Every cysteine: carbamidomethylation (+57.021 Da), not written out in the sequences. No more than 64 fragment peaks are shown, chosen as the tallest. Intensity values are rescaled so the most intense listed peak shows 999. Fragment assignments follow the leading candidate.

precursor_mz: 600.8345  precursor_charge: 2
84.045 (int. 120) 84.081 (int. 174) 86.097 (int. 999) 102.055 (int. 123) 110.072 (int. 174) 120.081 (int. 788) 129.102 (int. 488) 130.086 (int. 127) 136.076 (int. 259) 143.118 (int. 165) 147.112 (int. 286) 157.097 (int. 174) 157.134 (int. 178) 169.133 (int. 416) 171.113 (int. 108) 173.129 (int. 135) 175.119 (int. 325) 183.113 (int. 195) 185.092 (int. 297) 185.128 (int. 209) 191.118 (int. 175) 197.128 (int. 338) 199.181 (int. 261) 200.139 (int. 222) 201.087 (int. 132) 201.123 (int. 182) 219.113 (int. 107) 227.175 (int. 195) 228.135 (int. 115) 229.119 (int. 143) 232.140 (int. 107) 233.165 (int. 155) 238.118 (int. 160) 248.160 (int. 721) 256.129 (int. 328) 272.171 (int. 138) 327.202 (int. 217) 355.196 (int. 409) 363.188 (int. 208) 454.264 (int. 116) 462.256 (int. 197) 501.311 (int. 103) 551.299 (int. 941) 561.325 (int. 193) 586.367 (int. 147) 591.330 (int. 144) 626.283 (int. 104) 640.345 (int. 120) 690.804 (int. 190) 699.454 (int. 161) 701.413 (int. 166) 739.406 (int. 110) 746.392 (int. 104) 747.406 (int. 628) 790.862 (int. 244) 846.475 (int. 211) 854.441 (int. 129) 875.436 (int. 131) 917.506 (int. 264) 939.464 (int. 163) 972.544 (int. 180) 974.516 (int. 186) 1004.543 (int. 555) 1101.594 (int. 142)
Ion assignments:
  84.081 imm K-NH3
  129.102 y1-H2O
  130.086 y1-NH3
  147.112 y1
  169.133 a2
  197.128 b2
  238.118 int. PSA-H2O
  248.160 y2
  256.129 int. PSA
  327.202 a4
  355.196 b4
  363.188 y3
  454.264 b5
  462.256 y4
  551.299 y10²⁺
  561.325 y5
  640.345 b6
  739.406 b7
  747.406 y6
  846.475 y7
  917.506 y8
  1004.543 y9
  1101.594 y10
Rank 1: VPSAVWVVDTK
Match probability: 99%
Other contenders: none close
Mods: none; Monoisotopic mass: 1199.6550 Da; Error: -0.5 ppm; Matched intensity: 47%; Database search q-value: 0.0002; Precursor neutral mass: 1199.654 Da

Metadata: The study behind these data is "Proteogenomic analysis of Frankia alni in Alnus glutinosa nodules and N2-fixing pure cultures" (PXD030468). The biological source of the sample is Frankia alni. Protein cleavage by trypsin. Data acquired on Q Exactive HF.